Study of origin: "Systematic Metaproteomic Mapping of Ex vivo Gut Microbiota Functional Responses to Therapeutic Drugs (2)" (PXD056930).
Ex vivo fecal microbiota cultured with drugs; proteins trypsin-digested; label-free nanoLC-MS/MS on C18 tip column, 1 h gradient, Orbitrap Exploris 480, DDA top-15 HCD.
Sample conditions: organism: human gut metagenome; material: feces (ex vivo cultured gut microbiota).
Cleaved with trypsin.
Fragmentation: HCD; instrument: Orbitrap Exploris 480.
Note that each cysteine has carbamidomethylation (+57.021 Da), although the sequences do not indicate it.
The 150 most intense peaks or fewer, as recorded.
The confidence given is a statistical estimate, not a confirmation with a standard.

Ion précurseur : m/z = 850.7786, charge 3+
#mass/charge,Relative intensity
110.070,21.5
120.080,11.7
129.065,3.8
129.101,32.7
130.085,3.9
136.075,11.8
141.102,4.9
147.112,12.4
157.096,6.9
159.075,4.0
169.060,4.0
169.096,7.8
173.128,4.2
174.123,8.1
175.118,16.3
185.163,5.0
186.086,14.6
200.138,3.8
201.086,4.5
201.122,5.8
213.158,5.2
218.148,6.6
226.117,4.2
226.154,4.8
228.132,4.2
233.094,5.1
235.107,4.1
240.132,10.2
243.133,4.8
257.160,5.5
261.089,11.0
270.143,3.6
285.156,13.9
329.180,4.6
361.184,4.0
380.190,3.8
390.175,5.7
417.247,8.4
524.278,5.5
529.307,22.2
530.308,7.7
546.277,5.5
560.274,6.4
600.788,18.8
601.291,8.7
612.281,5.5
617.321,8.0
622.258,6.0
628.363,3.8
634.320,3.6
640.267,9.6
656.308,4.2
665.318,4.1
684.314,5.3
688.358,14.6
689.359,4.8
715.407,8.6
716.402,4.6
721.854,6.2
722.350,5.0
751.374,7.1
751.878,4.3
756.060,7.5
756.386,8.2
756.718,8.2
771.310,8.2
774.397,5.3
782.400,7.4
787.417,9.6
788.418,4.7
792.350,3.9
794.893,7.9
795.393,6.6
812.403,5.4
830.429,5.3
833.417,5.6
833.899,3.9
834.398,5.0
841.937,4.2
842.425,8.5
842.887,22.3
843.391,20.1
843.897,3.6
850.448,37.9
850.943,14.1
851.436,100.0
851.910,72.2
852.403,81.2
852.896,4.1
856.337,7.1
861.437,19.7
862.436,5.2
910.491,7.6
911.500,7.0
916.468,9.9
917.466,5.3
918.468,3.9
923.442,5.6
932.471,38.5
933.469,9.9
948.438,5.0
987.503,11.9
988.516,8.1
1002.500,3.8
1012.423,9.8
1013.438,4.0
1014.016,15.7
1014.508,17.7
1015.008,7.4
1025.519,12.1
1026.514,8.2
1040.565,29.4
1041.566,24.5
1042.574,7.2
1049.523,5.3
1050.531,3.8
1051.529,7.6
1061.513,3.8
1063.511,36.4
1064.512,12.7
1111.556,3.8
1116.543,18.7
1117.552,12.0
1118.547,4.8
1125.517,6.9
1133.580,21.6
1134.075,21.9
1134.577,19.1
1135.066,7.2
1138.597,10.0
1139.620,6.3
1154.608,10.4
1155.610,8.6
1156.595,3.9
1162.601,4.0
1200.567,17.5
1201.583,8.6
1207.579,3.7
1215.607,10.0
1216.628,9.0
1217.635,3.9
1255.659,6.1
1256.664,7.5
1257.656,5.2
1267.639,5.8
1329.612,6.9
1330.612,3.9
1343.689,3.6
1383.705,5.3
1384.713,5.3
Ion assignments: b10-NH3 (932.471), a2 (129.101), y22 2+ iso1 (1134.075), y22 2+ (1133.580), y22 2+ iso2 (1134.577), y11 (1116.543), y19 2+ (1014.016), y7 (688.358), b3 (285.156), y1 (147.112), y11 iso1 (1117.552), y10 (987.503), internal PAA (240.132), y12 (1215.607), b10-NH3 iso1 (933.469), y9 (916.468), y8 (787.417), y4 (417.247), y6 (617.321), b15 2+ (782.400), b2 (157.096), y2 (218.148), y2-NH3 (201.122), a3 (257.160), y5 (546.277), b6 (524.278), internal PKAEEE (684.314), y20 2+ (1049.523), y9 iso1 (917.466), y7 iso1 (689.359), y11 iso2 (1118.547), y8 iso1 (788.418), y3-NH3 (329.180), y1-NH3 (130.085), y9 iso2 (918.468), y2-H2O (200.138), b11-NH3 (1061.513), b12 (1207.579), y13 (1343.689)
Sequence: VGQPAAPKAEEEKVEAEVAAEAQAK 90%
PTMs: none
Elemental formula: C109H180N30O40
Share of listed intensity explained: 26%
Bond coverage: 16 of 24
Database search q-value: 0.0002
Observed mass: 2549.314 Da
Further peaks fit a co-eluting peptide: GQMGATNPLDSVPGSIR, charge 2, m/z 850.43; its peaks: y1 (175.118), b2 (186.086), y5 (529.307), y7 (715.407), y8 (830.429), y10 (1040.565), y11 (1154.608), y12 (1255.659), y14 (1383.705)